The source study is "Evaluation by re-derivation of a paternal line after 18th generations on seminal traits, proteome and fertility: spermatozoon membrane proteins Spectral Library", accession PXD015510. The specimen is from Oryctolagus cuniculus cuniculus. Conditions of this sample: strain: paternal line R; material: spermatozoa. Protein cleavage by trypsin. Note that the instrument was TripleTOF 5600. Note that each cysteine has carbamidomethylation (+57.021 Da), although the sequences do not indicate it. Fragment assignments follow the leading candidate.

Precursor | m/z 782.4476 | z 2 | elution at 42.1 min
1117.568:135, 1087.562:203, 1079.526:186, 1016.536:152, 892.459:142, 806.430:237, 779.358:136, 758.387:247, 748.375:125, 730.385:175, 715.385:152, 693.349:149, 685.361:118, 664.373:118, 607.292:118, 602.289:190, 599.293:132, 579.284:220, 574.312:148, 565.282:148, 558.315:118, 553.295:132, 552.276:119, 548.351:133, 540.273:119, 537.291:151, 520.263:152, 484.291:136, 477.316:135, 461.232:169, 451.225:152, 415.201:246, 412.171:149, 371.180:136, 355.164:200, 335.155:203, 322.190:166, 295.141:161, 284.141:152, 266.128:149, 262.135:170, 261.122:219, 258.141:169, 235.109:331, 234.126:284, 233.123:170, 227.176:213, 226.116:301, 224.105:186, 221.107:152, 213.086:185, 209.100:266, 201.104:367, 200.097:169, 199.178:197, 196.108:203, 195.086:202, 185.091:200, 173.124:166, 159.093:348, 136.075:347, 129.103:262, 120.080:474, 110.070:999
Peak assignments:
110.07: Imm-H
159.09: Imm-W
129.10: y1-H2O
806.43: b7
227.18: b2
1087.56: y9
199.18: a2
451.23: int(IHAE)
1016.54: y8
477.32: b4
548.35: b5
Proposed peptide: LIIHAEELAQIWK
Confidence: 0.90
Molecular formula: C74H118N18O19
Theoretical neutral mass: 1562.8821 Da
Error: -0.9 ppm
Bond coverage: 4 of 12
From protein: Ropporin-1A (ROPN1, G1T8F4)
Residues: 83-95
Observed mass: 1562.881 Da
Order not fixed by the main ion series: I3-H4, L8-K13